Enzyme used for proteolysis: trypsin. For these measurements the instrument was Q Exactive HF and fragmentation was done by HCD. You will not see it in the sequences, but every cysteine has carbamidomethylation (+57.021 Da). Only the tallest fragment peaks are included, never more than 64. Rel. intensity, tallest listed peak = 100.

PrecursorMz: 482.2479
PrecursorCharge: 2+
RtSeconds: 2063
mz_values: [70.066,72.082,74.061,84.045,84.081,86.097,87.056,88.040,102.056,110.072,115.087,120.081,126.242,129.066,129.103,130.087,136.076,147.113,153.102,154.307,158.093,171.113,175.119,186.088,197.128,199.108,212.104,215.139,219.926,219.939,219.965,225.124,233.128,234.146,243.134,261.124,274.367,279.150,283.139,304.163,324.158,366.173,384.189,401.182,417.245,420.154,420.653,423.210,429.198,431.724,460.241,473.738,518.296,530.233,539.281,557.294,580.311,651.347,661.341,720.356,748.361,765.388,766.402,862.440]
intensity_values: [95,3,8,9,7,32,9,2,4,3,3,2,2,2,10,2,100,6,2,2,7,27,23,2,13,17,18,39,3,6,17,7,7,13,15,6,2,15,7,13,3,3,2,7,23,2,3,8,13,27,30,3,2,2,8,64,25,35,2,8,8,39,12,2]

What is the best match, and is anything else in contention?
1. TPNAYIER [0.99]

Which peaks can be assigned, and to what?
Imm-P at 70.066, a1 at 74.061, Imm-E-H2O at 84.045, Imm-L/I at 86.097, Imm-N at 87.056, Imm-E at 102.056, Imm-Y at 136.076, y1-NH3 at 158.093, a2 at 171.113, y1 at 175.119, int NA at 186.088, b2 at 199.108, int PN at 212.104, int IE-CO at 215.139, int IE-H2O at 225.124, int IE at 243.134, int PNA at 283.139, y2 at 304.163, b4-H2O at 366.173, b4 at 384.189, y3 at 417.245, y7-NH3^2+ at 423.210, y7^2+ at 431.724, precursor-NH3^2+ at 473.738, y4 at 580.311, y5 at 651.347, y6-NH3 at 748.361, y6 at 765.388, y7 at 862.440

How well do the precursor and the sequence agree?
The calculated value is m/z 482.2483, and the resulting error is -0.9 ppm.

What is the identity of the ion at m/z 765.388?
Peak m/z 765.388 -> y6: the last 6 residues (NAYIER), charge 1+.

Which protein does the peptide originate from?
Large ribosomal subunit protein uL24m (mRpL24, Q9VMY1), residues 197 to 204.

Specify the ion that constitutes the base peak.
m/z 136.076: Imm-Y, the immonium ion of tyrosine.